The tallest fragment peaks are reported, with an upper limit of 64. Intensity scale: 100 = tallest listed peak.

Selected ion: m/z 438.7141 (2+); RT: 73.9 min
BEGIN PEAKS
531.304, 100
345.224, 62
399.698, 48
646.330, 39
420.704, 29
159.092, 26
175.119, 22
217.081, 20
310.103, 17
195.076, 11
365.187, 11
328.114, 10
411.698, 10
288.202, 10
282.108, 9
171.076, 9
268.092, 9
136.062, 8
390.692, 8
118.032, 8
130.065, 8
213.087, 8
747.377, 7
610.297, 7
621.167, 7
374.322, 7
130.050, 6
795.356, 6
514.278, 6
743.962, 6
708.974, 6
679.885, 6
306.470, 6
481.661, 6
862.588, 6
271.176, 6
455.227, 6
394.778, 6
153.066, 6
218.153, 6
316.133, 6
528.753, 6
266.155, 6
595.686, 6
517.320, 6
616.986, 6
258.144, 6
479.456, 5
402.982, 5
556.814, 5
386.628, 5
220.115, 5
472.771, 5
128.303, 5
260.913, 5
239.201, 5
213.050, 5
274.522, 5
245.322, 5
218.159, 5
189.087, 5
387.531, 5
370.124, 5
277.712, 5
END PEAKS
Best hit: (+42.01)-STDWGLR
P(correct): 99%
Mods: acetylation on the N-terminus | Monoisotopic mass: 875.4137 Da | Matched intensity: 48% | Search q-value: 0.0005 | Protein match: HNH nuclease domain-containing protein (CHLRE_09g403900v5, A8J1M7) | Residues: 2-8 | Organism: Chlamydomonas reinhardtii | Observed mass: 875.414 Da | Residues the ladder does not order: none
Fragment assignments:
y1 +R	175.119
y2 +L	288.202
y3 +G	345.224
y4 +W	531.304
y4++	266.155
y5 +D	646.330
y6 +T	747.377
b1 +(+42.01)-S	130.050
y2-NH3	271.176
y4-NH3	514.278
y6-H2O++	365.187
b2-H2O	213.087
b3-H2O	328.114
internal-TD-CO	189.087
internal-TD	217.081
Imm-W	159.092

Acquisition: The sample originates from Chlamydomonas reinhardtii. Sample details: material: soluble secretome of mating gametes; extract: SDS-PAGE gel slice, tryptic digest. Proteins were digested with trypsin. Note that the instrument was Orbitrap Fusion.